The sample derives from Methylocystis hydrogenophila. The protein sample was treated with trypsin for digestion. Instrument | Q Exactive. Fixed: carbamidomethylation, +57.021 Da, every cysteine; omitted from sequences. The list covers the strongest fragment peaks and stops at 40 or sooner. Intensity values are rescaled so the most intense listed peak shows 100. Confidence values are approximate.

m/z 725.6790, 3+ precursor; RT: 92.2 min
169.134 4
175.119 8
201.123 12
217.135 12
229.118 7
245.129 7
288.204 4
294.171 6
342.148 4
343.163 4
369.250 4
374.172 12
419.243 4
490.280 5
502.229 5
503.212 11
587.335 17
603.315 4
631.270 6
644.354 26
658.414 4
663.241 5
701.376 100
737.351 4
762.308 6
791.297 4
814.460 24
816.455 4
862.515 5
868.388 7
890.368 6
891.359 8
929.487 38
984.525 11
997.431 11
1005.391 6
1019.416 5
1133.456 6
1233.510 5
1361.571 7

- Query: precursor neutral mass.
  2174.015 Da, calculated as (m/z − 1.00728) × 3.

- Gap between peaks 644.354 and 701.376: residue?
  The distance between the peaks is 57.022, which fits the residue mass of glycine (G), 57.021.

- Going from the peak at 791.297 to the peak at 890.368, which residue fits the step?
  Delta = 99.071; match: valine (V) (residue mass 99.068).

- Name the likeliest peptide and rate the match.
  - GAPFEECVENIDIGGPAMIR (confidence 99%)

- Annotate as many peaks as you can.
  175.119	y1
288.204	y2
419.243	y3
490.280	y4
587.335	y5
294.171	y5^2+
644.354	y6
701.376	y7
814.460	y8
929.487	y9
502.229	b5
631.270	b6
791.297	b7
890.368	b8
1019.416	b9
1133.456	b10
1361.571	b12
201.123	int. VE-CO
217.135	int. PF-CO
229.118	int. VE
245.129	int. PF
343.163	int. VEN
374.172	int. PFE
503.212	int. PFEE
663.241	int. PFEEC
762.308	int. PFEECV

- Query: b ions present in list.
  b5, b6, b7, b8, b9, b10 and b12.

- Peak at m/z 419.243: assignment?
  The ion y3 gives the peak at m/z 419.243; it corresponds to the last 3 residues (MIR), charge 1+.